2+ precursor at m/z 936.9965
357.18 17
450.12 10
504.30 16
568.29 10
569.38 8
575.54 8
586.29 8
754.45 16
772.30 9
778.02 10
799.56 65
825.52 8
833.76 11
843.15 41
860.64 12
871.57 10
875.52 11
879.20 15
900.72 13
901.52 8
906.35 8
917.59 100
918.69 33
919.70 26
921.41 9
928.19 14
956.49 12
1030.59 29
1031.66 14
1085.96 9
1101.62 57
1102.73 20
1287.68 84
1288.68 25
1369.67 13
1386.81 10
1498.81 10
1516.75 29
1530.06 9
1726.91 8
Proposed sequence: TSSPNVWAIGDVAAFPLK (very strong)
Monoisotopic mass: 1871.9781 Da; Precursor error: +0.2 ppm; Matched intensity: 81%; From protein: monodehydroascorbate reductase (NADH) (KP509_35G042000, A0A8T2QGE2); Residues: 342-359; Protein's organism: Ceratopteris richardii; Precursor neutral mass: 1871.978 Da
Annotated peaks:
mz,ion
357.18,y_3
504.30,y_4
568.29,b_6-H2O
575.54,y_5
586.29,b_6
754.45,b_7-H2O
772.30,b_7
799.56,y_15^2
825.52,b_8-H2O
843.15,y_16^2
860.64,y_8
917.59,y_9
918.69,y_9 M+1
928.19,precursor-H2O^2
956.49,b_9
1030.59,y_10
1031.66,y_10 M+1
1101.62,y_11
1102.73,y_11 M+1
1287.68,y_12
1288.68,y_12 M+1
1369.67,b_14
1386.81,y_13
1498.81,b_15-H2O
1516.75,b_15
1726.91,b_17

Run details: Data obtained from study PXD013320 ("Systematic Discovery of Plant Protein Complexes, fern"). Sample origin: Ceratopteris richardii. Recorded for this sample: run type: fraction series; material: frond extract; extract: native extract, size exclusion chromatography. The peptides result from digestion with trypsin. Acquisition was done on Orbitrap Fusion. The fragment scans are low resolution (about ±0.5 m/z).